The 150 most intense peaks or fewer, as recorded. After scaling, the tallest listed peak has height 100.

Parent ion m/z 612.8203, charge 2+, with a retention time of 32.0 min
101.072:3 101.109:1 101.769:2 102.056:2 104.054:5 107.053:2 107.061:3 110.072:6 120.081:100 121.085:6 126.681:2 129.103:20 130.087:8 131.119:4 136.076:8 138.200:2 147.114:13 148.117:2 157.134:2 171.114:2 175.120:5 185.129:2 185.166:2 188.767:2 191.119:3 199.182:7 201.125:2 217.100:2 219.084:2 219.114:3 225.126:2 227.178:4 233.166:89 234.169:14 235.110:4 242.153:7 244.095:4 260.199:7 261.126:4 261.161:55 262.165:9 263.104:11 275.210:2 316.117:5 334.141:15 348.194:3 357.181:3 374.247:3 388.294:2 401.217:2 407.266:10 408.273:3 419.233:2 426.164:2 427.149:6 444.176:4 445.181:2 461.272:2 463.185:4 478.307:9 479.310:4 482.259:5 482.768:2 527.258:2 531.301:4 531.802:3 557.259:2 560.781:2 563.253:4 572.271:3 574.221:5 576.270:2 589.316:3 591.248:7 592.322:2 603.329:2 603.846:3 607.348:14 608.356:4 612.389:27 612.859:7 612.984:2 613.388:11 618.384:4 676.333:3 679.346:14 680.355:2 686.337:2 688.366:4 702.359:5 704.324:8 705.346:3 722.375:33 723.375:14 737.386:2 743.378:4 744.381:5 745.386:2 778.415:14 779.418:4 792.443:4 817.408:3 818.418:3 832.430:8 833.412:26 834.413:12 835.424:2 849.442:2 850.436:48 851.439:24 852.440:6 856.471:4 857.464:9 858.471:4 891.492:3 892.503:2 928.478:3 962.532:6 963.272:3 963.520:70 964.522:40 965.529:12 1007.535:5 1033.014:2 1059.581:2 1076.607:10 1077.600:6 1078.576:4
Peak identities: 147.114: y1+, 348.194: y3+, 461.272: y4+, 592.322: y5+, 679.346: y6+, 778.415: y7+, 891.492: y8+, 962.532: y9+, 263.104: b2+, 334.141: b3+, 129.103: y1-H2O+, 130.087: y1-NH3+, 235.110: a2+, 101.109: imm K, 104.054: imm M, 120.081: imm F, 121.085: imm F iso1, 148.117: y1+ iso1, 680.355: y6+ iso1, 779.418: y7+ iso1, 892.503: y8+ iso1
Best hit: FDALVSMLNSK (99%)
Elemental formula: C54H89N13O17S
Precursor error: +3.3 ppm
Protein: Prokaryotic membrane lipoprotein lipid attachment site profile (DEACI_0900, A0A8S0X0P2)
Taxon: Acididesulfobacillus acetoxydans
Probably co-isolated: FLIQDEAFLK [z=2] - 260.199: y2+, 261.161: b2+, 374.247: b3+, 407.266: y3+, 478.307: y4+, 607.348: y5+, 722.375: y6+, 817.408: b7+, 850.436: y7+, 963.520: y8+, 1076.607: y9+

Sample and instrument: Material from Acididesulfobacillus acetoxydans was analysed. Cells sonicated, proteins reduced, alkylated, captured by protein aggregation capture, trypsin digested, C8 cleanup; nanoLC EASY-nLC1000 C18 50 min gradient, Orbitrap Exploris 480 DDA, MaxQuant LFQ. Sample conditions: strain: DSM 29876; material: cells; medium: anoxic basal medium with glycerol and yeast extract; time: mid-exponential phase; treatment: nitrate as electron acceptor (20 mM nitrate). Proteins were subjected to digestion with trypsin. Fragment spectra were generated by HCD and measured on Orbitrap Exploris 480.